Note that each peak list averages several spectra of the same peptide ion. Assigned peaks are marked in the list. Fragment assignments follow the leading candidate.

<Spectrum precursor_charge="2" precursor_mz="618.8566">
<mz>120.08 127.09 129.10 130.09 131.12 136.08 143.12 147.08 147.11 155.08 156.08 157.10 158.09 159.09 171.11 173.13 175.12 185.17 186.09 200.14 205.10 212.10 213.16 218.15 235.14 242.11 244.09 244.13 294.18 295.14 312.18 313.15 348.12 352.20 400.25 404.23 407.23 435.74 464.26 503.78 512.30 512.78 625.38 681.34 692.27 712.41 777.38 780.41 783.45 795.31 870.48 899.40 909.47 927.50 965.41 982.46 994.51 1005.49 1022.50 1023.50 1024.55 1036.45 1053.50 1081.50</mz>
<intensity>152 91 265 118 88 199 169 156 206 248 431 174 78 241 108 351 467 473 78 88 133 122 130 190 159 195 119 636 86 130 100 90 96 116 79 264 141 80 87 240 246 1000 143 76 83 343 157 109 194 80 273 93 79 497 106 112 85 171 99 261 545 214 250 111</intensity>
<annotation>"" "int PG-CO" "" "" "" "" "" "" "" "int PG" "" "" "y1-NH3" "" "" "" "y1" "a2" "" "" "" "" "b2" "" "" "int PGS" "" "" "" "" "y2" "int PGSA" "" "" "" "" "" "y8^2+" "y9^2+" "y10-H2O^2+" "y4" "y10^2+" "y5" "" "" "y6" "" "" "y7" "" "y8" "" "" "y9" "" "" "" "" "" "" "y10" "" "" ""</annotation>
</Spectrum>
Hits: {"VLPGSASLSLHR": "99%"}
Mods: none
Monoisotopic mass: 1235.6986 Da
Protein's organism: Escherichia coli
Stretches of unproven order: V1-L2, S9-L10

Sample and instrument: The sample material stems from Escherichia coli. Frag. method: HCD.